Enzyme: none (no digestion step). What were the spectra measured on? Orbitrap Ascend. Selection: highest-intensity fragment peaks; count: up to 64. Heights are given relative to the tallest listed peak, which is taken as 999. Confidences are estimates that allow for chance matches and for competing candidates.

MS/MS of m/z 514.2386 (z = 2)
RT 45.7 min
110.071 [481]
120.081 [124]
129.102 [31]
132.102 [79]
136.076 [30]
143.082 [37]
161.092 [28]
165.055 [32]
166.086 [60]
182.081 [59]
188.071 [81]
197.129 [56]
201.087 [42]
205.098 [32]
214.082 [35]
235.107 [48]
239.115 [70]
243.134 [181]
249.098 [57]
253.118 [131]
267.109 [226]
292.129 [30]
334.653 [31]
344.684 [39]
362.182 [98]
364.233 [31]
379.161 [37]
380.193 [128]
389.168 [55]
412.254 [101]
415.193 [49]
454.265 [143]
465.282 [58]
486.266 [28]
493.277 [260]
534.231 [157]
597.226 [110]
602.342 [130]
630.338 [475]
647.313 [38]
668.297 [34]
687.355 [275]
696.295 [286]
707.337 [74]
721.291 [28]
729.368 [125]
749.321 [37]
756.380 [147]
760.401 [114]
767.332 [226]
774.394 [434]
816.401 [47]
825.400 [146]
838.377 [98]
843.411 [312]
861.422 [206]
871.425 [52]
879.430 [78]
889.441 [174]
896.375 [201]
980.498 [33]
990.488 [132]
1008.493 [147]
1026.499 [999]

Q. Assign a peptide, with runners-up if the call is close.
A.
  DEHTNVAEL, probability 0.98

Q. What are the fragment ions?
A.
imm H	110.071
y1	132.102
y2-H2O	243.134
b5	597.226
a6	668.297
b6	696.295
b7-H2O	749.321
b7	767.332
b8	896.375
Further peaks fit a co-eluting peptide: HELIHGSSF (2+, m/z 513.75): y1 166.086, y2 253.118, b2 267.109, b3 380.193, b4 493.277, y5 534.231, b5 630.338, y6 647.313, b6 687.355, y7 760.401, b7 774.394, b8 861.422, y8 889.441